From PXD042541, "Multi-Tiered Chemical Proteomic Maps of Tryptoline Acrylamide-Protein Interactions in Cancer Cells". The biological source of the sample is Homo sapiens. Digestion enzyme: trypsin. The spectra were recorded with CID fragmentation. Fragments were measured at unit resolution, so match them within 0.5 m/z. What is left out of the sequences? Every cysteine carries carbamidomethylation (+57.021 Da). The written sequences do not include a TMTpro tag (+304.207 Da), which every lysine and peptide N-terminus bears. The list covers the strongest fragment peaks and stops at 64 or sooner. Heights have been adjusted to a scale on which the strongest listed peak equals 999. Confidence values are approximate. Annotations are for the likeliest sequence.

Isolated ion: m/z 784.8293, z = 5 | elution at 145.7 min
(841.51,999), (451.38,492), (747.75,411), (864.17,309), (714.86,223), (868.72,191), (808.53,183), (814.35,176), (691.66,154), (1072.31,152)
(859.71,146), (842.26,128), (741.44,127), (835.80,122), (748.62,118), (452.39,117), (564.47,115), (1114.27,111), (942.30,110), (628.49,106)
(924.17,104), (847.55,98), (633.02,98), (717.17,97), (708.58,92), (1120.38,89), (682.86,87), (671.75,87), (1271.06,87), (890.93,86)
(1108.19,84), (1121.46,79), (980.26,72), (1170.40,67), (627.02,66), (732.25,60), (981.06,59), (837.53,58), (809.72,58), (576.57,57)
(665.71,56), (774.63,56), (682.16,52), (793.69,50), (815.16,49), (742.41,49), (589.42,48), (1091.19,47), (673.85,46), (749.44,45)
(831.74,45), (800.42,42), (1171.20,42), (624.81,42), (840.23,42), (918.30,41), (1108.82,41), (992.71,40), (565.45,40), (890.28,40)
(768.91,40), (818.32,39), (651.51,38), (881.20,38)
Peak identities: 451.38 y1+ +K, 564.47 y2+ +L, 651.51 y3+ +S, 708.58 y4+ +G, 837.53 y5+ +E, 576.57 y7++ +WQ, 627.02 y8++ +T, 890.93 y13++, 992.71 b6+, 633.02 b9++ +GQS, 942.30 b11++ +WK, 1170.40 b15++
Candidate: M[Oxidation]LLADQGQSWKEEVVTVETWQEGSLK
ID confidence: high
Mods: oxidation on M1
Theoretical neutral mass: 3919.0859 Da
Precursor error: +6.2 ppm
Share of listed intensity explained: 18%
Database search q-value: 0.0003
Organism: Homo sapiens
Observed mass: 3919.110 Da
Order not shown by the fragments: M1-Q6, G7-S9, W10-K11, T16-E18, W20-Q21